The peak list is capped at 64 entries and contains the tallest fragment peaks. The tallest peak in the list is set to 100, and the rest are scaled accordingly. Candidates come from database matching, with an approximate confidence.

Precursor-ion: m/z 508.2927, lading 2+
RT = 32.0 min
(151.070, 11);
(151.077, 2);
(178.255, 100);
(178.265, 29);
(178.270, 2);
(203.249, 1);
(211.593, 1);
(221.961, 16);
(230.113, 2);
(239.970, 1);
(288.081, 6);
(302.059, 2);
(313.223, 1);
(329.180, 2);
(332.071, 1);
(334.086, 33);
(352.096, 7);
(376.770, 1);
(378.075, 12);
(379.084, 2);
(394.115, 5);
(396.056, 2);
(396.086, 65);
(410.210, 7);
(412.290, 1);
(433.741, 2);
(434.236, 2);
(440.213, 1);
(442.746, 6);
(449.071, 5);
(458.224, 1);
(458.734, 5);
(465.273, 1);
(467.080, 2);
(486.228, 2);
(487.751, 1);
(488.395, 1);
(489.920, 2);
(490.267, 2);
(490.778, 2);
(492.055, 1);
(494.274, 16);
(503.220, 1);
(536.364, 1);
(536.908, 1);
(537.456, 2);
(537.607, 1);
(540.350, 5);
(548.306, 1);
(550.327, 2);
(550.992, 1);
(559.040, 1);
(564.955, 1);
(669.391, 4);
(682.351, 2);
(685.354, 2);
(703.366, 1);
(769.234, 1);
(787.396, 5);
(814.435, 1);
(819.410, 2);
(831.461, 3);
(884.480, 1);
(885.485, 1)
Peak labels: 703.37: y6, 831.46: y7 +K, 313.22: b3 +LAK, 412.29: b4 +V, 540.35: b5 +Q, 669.39: b6 +E, 884.48: b8 +NT, 442.75: b8++, 329.18: y3-H2O, 458.22: y4-H2O, 685.35: y6-H2O, 814.44: y7-NH3, 433.74: b8-H2O++, 434.24: b8-NH3++, 885.49: b8 iso1
Proposed sequence: LAKVQENTI
Estimated probability: 0.90
Modifications: none | Formula: C44H78N12O15 | Calculated monoisotopic mass: 1014.5710 Da | Intensity explained: 9% | Bonds covered: 6 of 8 | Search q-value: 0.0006 | Protein match: Glycerophosphocholine phosphodiesterase GPCPD1 (GPCPD1, Q9NPB8) | Protein's organism: Homo sapiens | Measured neutral mass: 1014.571 Da | Residues the ladder does not order: L1-A2, N7-T8

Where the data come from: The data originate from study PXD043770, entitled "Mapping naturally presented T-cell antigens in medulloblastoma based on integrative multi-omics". This one is from Homo sapiens. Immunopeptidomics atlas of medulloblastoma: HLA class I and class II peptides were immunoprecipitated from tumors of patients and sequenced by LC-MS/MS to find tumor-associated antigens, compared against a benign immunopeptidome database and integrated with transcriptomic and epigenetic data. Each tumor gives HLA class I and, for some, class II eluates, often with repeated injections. Sample conditions: material: brain tumor tissue; clinical group: medulloblastoma; extract: HLA class I immunoprecipitation (W6/32). The peptides were analyzed without enzymatic digestion. Instrument and fragmentation method: Orbitrap Fusion Lumos, CID.